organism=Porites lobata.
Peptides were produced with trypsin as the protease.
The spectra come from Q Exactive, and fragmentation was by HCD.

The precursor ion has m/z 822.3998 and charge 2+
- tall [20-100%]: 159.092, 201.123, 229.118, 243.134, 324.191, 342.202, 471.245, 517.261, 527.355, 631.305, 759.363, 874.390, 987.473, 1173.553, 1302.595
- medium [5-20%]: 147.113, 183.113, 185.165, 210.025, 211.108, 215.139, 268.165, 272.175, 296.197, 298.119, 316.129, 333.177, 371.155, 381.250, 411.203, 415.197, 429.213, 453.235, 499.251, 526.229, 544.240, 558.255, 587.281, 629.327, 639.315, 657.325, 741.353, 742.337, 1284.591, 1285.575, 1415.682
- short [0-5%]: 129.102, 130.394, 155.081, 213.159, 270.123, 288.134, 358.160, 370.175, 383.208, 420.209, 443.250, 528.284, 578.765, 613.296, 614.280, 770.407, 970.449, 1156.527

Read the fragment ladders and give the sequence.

Precursor record: m/z 822.3998 | charge 2+ | neutral mass 1642.785 Da.

y fragments, read from the C-terminus, starting with one water and one proton (19.018):
y1 147.113: +128.095 = K
y ion 333.177: +186.064 = a gap consistent with W, or A + D, or E + G
y ion 420.209: +87.032 = S
y ion 517.261: +97.052 = P
y ion 631.305: +114.044 = N
y ion 759.363: +128.058 = Q
y ion 874.390: +115.027 = D
y ion 987.473: +113.083 = L/I
y ion 1173.553: +186.080 = W
y ion 1302.595: +129.042 = E
y ion 1415.682: +113.087 = L/I
Step from the last y ion to MH+: 228.11 = a gap consistent with D + L/I, or E + V, or M + P

Take a proton (1.007) as the start and read the b series from the N-terminus:
b2 229.118: +228.111 = a gap consistent with D + L/I, or E + V, or M + P
b3 342.202: +113.084 = L/I
b4 471.245: +129.043 = E
b5 657.325: +186.080 = W
b6 770.407: +113.082 = L/I

Together the steps give [228.111]LEWLDQNPS[186.064]K, with each open stretch written as its mass. I and L are not distinguished.

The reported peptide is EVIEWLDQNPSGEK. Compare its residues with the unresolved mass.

228.111: EV, 228.111 by calculation
186.064: GE, 186.064 by calculation
Its calculated mass is 1642.784 Da, and the precursor gives 1642.785.

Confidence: 0.99
Labelled peaks:
147.11  y1
333.18  y3
420.21  y4
517.26  y5
631.31  y6
759.36  y7
874.39  y8
987.47  y9
1173.55  y10
587.28  y10++
1302.60  y11
1415.68  y12
229.12  b2
342.20  b3
471.25  b4
657.33  b5
770.41  b6
129.10  y1-H2O
499.25  y5-H2O
613.30  y6-H2O
614.28  y6-NH3
741.35  y7-H2O
742.34  y7-NH3
970.45  y9-NH3
1156.53  y10-NH3
578.77  y10-NH3++
1284.59  y11-H2O
1285.58  y11-NH3
211.11  b2-H2O
324.19  b3-H2O
453.24  b4-H2O
639.32  b5-H2O
201.12  a2
443.25  a4
629.33  a5
185.17  int(VI-CO)
213.16  int(VI)
215.14  int(IE-CO)
243.13  int(IE)
288.13  int(EW-CO)
298.12  int(EW-H2O)
316.13  int(EW)
371.16  int(PSGE)
411.20  int(IEW-H2O)
415.20  int(WLD)
429.21  int(IEW)
528.28  int(VIEW)
544.24  int(EWLD)
159.09  imm. W